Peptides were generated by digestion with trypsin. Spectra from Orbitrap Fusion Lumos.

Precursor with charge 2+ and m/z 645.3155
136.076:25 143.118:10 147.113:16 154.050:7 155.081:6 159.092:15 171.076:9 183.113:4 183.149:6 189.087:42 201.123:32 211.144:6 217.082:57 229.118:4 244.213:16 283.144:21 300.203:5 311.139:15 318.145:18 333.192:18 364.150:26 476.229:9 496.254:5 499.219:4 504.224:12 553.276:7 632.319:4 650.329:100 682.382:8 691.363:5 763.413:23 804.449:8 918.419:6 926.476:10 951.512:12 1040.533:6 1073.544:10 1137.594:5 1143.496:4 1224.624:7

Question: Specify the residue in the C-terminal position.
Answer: Residue: lysine (K).

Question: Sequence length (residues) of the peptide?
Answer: The peptide is 10 residues long.

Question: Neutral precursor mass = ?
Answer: Subtract 1.00728 from the m/z and multiply the result by 2: 1288.616 Da.

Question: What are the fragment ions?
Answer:
imm. Y 136.076
y1 147.113
internal PG 155.081
imm. W 159.092
internal IP-CO 183.149
a2 189.087
internal IP 211.144
b2 217.082
internal FY-CO 283.144
internal FY 311.139
internal PGY 318.145
y2 333.192
b3 364.150
y3 496.254
internal PGYW 504.224
y4 553.276
y5 650.329
y6 763.413
y7 926.476
y8 1073.544

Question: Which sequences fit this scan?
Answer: SEFYIPGYWK
P(correct): 0.99
Could also be: nothing close
Probable second peptide in the scan: DLQNLQSWFISVDKDK, charge 3, m/z 646.00; its peaks: b2 229.118, y6 691.363, y7 804.449, y8 951.512, y9 1137.594, y10 1224.624